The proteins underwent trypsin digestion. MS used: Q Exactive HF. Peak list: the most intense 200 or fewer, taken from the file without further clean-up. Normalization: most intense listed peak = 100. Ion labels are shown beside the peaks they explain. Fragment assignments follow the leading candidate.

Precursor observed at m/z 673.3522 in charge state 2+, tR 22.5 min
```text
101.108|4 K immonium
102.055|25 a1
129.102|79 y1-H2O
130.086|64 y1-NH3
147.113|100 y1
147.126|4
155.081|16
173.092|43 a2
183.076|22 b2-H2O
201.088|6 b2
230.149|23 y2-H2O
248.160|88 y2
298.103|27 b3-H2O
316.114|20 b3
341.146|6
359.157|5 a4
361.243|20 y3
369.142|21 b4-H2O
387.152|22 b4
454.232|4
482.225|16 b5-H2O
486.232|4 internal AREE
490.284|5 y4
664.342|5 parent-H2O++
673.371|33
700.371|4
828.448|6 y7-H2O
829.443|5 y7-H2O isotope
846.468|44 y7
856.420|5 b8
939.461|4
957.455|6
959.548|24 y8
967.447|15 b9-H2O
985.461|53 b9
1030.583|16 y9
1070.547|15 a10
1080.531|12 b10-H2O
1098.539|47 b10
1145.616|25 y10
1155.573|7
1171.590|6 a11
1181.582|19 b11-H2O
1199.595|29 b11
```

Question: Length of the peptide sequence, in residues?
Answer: Peptide length = 12 residues.

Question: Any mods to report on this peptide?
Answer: None.

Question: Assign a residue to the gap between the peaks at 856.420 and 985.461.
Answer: A residue mass of 129.043, that of glutamate (E), matches the observed gap of 129.041.

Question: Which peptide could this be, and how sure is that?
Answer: EADAIAREELTK
Match confidence: 99%

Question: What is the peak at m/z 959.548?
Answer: That's y8 at m/z 959.548, in other words the last 8 residues (IAREELTK), charge 1+.